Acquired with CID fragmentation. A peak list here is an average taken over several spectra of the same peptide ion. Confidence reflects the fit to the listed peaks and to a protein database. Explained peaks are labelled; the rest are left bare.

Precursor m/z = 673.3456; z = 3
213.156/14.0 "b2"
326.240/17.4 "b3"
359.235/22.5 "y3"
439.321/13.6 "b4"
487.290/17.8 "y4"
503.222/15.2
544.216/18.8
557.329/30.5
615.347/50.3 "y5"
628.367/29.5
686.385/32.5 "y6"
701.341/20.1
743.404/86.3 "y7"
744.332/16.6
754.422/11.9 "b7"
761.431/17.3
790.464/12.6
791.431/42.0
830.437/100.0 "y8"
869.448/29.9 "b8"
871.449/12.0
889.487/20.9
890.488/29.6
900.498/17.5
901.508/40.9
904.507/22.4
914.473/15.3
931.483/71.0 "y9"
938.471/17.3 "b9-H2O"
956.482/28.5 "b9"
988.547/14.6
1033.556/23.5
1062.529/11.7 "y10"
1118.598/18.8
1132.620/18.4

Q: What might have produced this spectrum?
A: IVILDEADSMTSGAQQALR
ID confidence: near certain

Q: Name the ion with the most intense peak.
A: At m/z 830.437: y8, corresponding to the last 8 residues (SGAQQALR), charge 1+.

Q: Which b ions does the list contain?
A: b2, b3, b4, b7, b8 and b9.